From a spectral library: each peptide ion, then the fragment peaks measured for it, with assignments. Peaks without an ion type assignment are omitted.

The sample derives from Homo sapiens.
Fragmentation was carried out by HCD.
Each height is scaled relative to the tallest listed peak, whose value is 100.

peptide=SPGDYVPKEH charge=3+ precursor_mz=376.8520
  110.072 / 13 [immonium H]
  136.076 / 43 [immonium Y]
  155.083 / 4 [int(PG)]
  156.078 / 31 [y1]
  157.098 / 23 [a2]
  185.093 / 7 [b2]
  226.156 / 15 [int(PK)]
  251.104 / 2 [int(DY-28)]
  255.638 / 27 [y4^2+]
  267.110 / 17 [y2-18]
  270.110 / 30 [int(PGD)]
  279.099 / 2 [int(DY)]
  285.120 / 20 [y2]
  336.121 / 19 [int(GDY)]
  337.190 / 3 [int(PKE-18)]
  339.129 / 2 [b4-18]
  347.840 / 25 [y9^3+]
  348.174 / 31 [y9^3+ iso1]
  355.199 / 19 [int(PKE)]
  357.141 / 9 [b4]
  413.217 / 12 [y3]
  433.174 / 30 [int(PGDY)]
  435.190 / 2 [int(GDYV)]
  472.729 / 9 [y8^2+]
  502.197 / 7 [b5-18]
  510.270 / 100 [y4]
  520.205 / 8 [b5]
  521.261 / 2 [y9^2+]
  532.246 / 3 [int(PGDYV)]
  609.339 / 10 [y5]
  772.401 / 2 [y6]
  944.456 / 2 [y8]
Posterior probability: 99%

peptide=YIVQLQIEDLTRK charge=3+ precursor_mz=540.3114
  147.113 / 19 [y1]
  214.155 / 11 [int(QL-28)]
  228.134 / 47 [int(VQ)]
  242.150 / 17 [int(QL)]
  249.160 / 100 [a2]
  277.154 / 30 [b2]
  341.218 / 12 [int(IVQ)]
  493.270 / 10 [y8-17^2+]
  504.277 / 11 [b4]
  517.347 / 21 [y4]
  558.322 / 31 [y9^2+]
  613.353 / 11 [y10-18^2+]
  613.843 / 25 [y10-17^2+]
  622.351 / 16 [y10^2+]
  632.374 / 18 [y5]
  663.374 / 16 [y11-17^2+]
  671.888 / 49 [y11^2+]
  719.426 / 14 [y12-18^2+]
  728.422 / 5 [y12^2+]
  728.927 / 5 [y12^2+ iso1]
  761.415 / 43 [y6]
  874.499 / 45 [y7]
  1002.559 / 32 [y8]
  1115.637 / 40 [y9]
Posterior probability: 99%

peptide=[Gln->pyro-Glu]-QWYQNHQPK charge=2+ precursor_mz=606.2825
  129.102 / 12 [y1-18]
  130.086 / 13 [y1-17]
  136.076 / 100 [immonium Y]
  147.113 / 12 [y1]
  159.092 / 4 [immonium W]
  226.155 / 7 [y2-18]
  244.166 / 44 [y2]
  252.109 / 15 [int(NH)]
  266.125 / 19 [int(HQ)]
  270.124 / 30 [a2]
  280.108 / 6 [b2-18]
  292.129 / 12 [int(YQ)]
  298.119 / 13 [b2]
  354.214 / 14 [y3-18]
  355.198 / 21 [y3-17]
  367.683 / 8 [y6-17^2+]
  372.225 / 7 [y3]
  380.168 / 24 [int(QNH)]
  433.187 / 4 [a3]
  457.727 / 8 [y7^2+]
  461.182 / 8 [b3]
  508.226 / 8 [int(QNHQ)]
  509.283 / 11 [y4]
  543.231 / 4 [int(YQNH)]
  597.769 / 3 [parent-17^2+]
  623.326 / 15 [y5]
  734.359 / 14 [y6-17]
  751.382 / 18 [y6]
  812.348 / 5 [a6]
  840.344 / 11 [b6]
  914.448 / 8 [y7]
  951.381 / 4 [b7-17]
  968.403 / 7 [b7]
Posterior probability: 99%

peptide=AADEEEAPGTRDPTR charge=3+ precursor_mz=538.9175
  115.087 / 17 [a2]
  143.082 / 21 [b2]
  187.071 / 1 [int(AD)]
  217.083 / 2 [int(DE-28)]
  245.077 / 9 [int(DE)]
  258.109 / 14 [b3]
  373.220 / 19 [y3]
  374.122 / 3 [int(DEE)]
  387.152 / 3 [b4]
  450.240 / 15 [y8^2+]
  485.759 / 24 [y9^2+]
  515.238 / 6 [y14^3+]
  516.196 / 3 [b5]
  532.915 / 7 [parent-18^3+]
  550.279 / 29 [y10^2+]
  605.795 / 3 [y11-18^2+]
  614.800 / 49 [y11^2+]
  670.314 / 3 [y12-18^2+]
  679.324 / 34 [y12^2+]
  727.830 / 6 [y13-18^2+]
  736.836 / 100 [y13^2+]
  772.357 / 9 [y14^2+]
Posterior probability: 99%